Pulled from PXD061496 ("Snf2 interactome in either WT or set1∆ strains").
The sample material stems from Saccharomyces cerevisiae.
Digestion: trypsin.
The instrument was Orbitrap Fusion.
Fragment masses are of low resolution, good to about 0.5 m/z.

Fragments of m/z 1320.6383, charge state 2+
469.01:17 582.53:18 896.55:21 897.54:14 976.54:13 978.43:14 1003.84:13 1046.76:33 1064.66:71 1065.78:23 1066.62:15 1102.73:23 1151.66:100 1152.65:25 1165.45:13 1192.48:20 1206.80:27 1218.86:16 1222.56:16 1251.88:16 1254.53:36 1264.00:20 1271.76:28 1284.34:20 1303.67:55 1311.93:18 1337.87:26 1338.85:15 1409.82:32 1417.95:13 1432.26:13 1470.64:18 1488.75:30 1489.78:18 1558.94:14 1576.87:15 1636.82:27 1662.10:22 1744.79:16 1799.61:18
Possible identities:
1. NAPLDSKDENFASVSPAGPSSVHNAK selected as M+1	low
2. NAPLDSKDEN[Deamidated]FASVSPAGPSSVHNAK	very low
3. N[Deamidated]APLDSKDENFASVSPAGPSSVHNAK	very low
Neutral mass: 2639.262 Da (M+1 peak)
Identified fragments, assuming the first:
469.01 17 ?
582.53 18 ?
896.55 21 y9
897.54 14 y9 13C
976.54 13 ?
978.43 14 ?
1003.84 13 ?
1046.76 33 ?
1064.66 71 y11
1065.78 23 y11 13C
1066.62 15 ?
1102.73 23 ?
1151.66 100 y12
1152.65 25 y12 13C
1165.45 13 ?
1192.48 20 ?
1206.80 27 ?
1218.86 16 y24-18^2+
1222.56 16 ?
1251.88 16 ?
1254.53 36 ?
1264.00 20 ?
1271.76 28 ?
1284.34 20 ?
1303.67 55 ?
1311.93 18 ?
1337.87 26 y14
1338.85 15 y14 13C
1409.82 32 ?
1417.95 13 ?
1432.26 13 ?
1470.64 18 ?
1488.75 30 b14
1489.78 18 b14 13C
1558.94 14 ?
1576.87 15 ?
1636.82 27 ?
1662.10 22 ?
1744.79 16 ?
1799.61 18 ?